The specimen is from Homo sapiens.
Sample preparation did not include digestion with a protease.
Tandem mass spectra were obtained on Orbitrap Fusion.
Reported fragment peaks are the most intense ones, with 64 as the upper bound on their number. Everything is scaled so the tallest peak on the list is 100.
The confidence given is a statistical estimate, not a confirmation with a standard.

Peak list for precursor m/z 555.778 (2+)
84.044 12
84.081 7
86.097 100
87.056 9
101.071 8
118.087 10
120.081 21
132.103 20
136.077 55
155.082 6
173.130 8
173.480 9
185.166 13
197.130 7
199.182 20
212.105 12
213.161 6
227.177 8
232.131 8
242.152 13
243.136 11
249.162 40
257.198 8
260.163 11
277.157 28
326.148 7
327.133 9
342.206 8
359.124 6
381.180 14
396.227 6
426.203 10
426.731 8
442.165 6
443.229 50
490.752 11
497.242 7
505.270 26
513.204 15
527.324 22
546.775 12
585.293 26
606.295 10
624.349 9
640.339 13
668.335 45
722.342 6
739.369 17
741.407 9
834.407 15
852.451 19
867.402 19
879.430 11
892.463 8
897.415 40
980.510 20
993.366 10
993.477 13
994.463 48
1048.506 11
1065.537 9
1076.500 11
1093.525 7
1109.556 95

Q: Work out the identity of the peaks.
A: 118.087 = y1 +V, 232.131 = y2 +N, 443.229 = y4 +PN, 606.295 = y5 +Y, 834.407 = y7 +LD, 277.157 = b2 +YL, 505.270 = b4 +LD, 668.335 = b5 +Y, 879.430 = b7 +PN, 993.477 = b8 +N, 426.203 = y4-NH3, 249.162 = a2, 640.339 = a5, 546.775 = precursor-H2O^2, 326.148 = internal PNN, 86.097 = immonium L/I, 87.056 = immonium N, 136.077 = immonium Y

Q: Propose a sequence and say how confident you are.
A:
#1 YLLDYPNNV, 0.99
Likely co-fragmented peptide: LIDENPGLQL (2+, m/z 556.30): 132.103 = y1, 227.177 = b2, 260.163 = y2, 342.206 = b3, 527.324 = y5, 585.293 = b5, 739.369 = b7, 852.451 = b8, 980.510 = b9